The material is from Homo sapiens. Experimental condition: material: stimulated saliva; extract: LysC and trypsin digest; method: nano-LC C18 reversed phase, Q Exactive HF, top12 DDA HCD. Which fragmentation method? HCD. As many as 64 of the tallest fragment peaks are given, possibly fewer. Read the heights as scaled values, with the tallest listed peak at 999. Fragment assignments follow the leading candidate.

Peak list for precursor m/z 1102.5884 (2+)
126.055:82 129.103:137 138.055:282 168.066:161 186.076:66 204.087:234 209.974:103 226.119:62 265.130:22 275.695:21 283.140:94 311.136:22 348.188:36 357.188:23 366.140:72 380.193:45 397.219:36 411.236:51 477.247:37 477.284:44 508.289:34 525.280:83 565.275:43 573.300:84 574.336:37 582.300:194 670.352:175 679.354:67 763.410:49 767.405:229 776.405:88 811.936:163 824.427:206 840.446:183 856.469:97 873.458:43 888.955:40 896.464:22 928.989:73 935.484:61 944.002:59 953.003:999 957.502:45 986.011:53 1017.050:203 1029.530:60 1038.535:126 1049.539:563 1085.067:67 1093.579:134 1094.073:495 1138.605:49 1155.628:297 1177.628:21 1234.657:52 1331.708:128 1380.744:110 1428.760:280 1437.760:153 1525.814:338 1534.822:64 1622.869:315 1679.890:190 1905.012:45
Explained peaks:
| m/z | ion |
|---|---|
| 348.188 | y4 |
| 573.300 | y6 |
| 670.352 | y7 |
| 767.405 | y8 |
| 824.427 | y9 |
| 1049.539 | y11 |
| 1177.628 | y12 |
| 1234.657 | y13 |
| 1331.708 | y14 |
| 1428.760 | y15 |
| 1525.814 | y16 |
| 763.410 | y16(2+) |
| 1622.869 | y17 |
| 811.936 | y17(2+) |
| 1679.890 | y18 |
| 840.446 | y18(2+) |
| 1905.012 | y20 |
| 953.003 | y20(2+) |
| 1017.050 | y21(2+) |
| 397.219 | b4 |
| 525.280 | b5 |
| 582.300 | b6 |
| 679.354 | b7 |
| 776.405 | b8 |
| 873.458 | b9 |
| 1155.628 | b12 |
| 1380.744 | b14 |
| 1437.760 | b15 |
| 1534.822 | b16 |
| 928.989 | b19(2+) |
| 957.502 | b20(2+) |
| 986.011 | b21(2+) |
| 1029.530 | b22(2+) |
| 129.103 | y1-H2O |
| 944.002 | y20-H2O(2+) |
| 283.140 | b3-NH3 |
| 380.193 | b4-NH3 |
| 565.275 | b6-NH3 |
| 1138.605 | b12-NH3 |
| 1093.579 | precursor-H2O(2+) |
| 1094.073 | precursor-NH3(2+) |
| 226.119 | internal PQ |
| 411.236 | internal KPQG |
| 477.247 | internal PQGPP |
| 477.284 | internal PPPGK |
| 508.289 | internal PGKPQ |
| 574.336 | internal PPPPGK |
Best candidate: GNKPQGPPPPGKPQGPPPQGGSK
Certainty: confident
Elemental formula: C97H154N30O29 | Intensity explained: 82% | Protein match: Basic salivary proline-rich protein 2 (PRB2, P02812) | Measured neutral mass: 2203.162 Da | Stretches of unproven order: G1-N2, P13-Q14, P18-Q19